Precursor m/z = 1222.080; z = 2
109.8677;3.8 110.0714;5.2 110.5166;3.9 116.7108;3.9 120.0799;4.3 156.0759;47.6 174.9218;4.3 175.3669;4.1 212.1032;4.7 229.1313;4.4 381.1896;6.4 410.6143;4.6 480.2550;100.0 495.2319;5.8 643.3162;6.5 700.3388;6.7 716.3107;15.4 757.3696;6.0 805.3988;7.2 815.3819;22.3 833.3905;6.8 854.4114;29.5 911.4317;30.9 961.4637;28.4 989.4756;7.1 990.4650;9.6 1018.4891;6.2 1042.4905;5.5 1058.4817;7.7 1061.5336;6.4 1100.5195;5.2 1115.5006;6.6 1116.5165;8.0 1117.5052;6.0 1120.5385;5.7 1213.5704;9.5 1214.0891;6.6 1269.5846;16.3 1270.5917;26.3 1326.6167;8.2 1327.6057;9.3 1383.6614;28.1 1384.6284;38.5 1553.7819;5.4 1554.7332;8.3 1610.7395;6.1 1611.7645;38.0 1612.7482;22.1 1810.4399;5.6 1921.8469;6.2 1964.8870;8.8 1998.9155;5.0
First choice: FGGFGGPGGVGGLGGPGGFGPGGYPGGIH
Chance of being right: 0.90
Modifications: none
Calculated monoisotopic mass: 2442.1505 Da
Matched intensity: 48%
Bonds covered: 10 of 28
From protein: Keratin, type II cytoskeletal 2 epidermal (KRT2, P35908)
Protein's organism: Homo sapiens
Observed mass: 2442.145 Da
Assigned peaks:
mz,ion
110.0714,immonium H
120.0799,immonium F
156.0759,y1
212.1032,internal-GGP
480.2550,y5
643.3162,y6
700.3388,y7
716.3107,b9-H2O
805.3988,a10
815.3819,b10-H2O
833.3905,b10
854.4114,y9
911.4317,y10
989.4756,y24^2+
1213.5704,precursor-NH3^2+
1269.5846,y14
1326.6167,y15

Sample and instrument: The sample was obtained from Homo sapiens. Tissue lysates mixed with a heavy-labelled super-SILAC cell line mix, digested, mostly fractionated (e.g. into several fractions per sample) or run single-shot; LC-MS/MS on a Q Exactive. Fragmentation method: HCD.